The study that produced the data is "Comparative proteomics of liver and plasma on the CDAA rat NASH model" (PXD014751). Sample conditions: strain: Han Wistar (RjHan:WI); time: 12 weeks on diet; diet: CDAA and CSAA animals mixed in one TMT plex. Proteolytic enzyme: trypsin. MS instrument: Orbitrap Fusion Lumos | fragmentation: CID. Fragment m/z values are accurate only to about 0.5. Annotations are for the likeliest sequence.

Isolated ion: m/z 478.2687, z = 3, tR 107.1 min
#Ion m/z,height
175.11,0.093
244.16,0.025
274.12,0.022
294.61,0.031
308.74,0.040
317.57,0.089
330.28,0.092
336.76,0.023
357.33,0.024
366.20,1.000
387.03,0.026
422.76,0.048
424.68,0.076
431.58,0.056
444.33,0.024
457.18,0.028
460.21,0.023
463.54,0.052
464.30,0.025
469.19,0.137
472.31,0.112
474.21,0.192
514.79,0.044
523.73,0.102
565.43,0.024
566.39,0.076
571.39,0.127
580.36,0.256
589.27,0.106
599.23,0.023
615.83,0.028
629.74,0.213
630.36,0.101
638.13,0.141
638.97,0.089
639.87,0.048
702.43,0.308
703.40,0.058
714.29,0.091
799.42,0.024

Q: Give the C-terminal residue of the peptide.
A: Arginine, R.

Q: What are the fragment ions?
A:
  175.11 y1
  274.12 y2
  474.21 y4
  589.27 y5
  702.43 y6
  244.16 b2++
  308.74 b3++
  366.20 b4++
  422.76 b5++
  523.73 b7++
  580.36 b8++
  629.74 b9++
  457.18 y4-NH3
  799.42 y7-H2O
  469.19 b2-H2O
  599.23 b3-NH3
  714.29 b4-NH3
  472.31 precursor-H2O+++
  703.40 y6 M+1

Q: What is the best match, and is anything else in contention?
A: [TMT6plex]-TREDLDSLVR
Chance of being right: 99%

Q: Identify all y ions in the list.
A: y1, y2, y4, y5 and y6.

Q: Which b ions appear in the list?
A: b2, b3, b4, b5, b7, b8 and b9.

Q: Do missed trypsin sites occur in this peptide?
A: 1 missed, following R2.